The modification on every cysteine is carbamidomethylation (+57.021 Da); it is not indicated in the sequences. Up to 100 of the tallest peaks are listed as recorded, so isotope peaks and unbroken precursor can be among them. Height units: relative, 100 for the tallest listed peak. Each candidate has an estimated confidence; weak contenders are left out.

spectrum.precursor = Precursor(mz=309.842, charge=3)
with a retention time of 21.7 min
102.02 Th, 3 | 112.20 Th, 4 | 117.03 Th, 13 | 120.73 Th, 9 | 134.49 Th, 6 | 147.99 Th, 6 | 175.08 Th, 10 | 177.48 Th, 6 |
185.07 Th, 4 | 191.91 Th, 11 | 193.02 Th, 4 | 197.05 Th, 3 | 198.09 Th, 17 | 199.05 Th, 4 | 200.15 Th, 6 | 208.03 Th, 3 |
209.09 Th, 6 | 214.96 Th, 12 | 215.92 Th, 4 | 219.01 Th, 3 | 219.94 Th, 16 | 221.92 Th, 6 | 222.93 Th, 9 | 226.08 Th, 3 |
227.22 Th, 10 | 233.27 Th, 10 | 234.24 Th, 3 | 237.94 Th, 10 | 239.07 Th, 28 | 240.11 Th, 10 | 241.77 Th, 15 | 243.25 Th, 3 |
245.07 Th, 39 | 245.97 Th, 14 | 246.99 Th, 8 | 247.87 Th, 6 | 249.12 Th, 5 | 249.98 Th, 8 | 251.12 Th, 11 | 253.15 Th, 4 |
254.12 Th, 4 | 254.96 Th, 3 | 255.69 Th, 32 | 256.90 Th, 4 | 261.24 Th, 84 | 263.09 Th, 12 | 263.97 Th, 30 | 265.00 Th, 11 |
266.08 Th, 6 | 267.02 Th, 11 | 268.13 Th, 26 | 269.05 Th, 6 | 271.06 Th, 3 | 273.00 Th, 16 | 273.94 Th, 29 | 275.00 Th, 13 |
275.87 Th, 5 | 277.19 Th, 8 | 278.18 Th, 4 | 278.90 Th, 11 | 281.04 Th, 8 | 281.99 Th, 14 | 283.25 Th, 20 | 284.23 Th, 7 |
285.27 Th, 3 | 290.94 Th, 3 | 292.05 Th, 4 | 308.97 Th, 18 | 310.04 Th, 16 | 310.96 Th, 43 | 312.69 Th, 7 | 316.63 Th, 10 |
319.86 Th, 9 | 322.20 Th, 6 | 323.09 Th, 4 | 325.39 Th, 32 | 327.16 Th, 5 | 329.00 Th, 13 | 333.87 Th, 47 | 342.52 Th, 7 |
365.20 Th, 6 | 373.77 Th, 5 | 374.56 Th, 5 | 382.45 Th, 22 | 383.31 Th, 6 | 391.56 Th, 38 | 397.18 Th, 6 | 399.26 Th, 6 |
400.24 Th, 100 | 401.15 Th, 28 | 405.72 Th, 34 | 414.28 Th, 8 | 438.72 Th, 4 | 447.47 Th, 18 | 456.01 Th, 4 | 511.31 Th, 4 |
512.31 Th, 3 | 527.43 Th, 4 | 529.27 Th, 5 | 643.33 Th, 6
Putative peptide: KRNQRPE
Estimated confidence: 0.99
Calculated monoisotopic mass: 926.5046 Da
Share of listed intensity explained: 24%
Bond coverage: 6 of 6
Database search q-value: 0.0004
Measured neutral mass: 926.504 Da
Matched peaks: 147.99 = y1; 245.07 = y2; 529.27 = y4; 643.33 = y5; 400.24 = y6^2; 399.26 = b3; 527.43 = b4; 263.97 = b4^2; 268.13 = b2-NH3; 261.24 = b6^3 or y6-H2O^3

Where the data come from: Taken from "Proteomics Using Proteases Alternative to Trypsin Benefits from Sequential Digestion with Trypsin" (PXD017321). Sample: Schizosaccharomyces pombe OY26. Experimental condition: strain: oy26; material: whole cell lysate; extract: in-gel digest with GluC. Protease for the digest: Glu-C. Spectra were acquired by CID fragmentation; the instrument was LTQ Orbitrap Elite. MS2 resolution: low (0.5 m/z tolerance).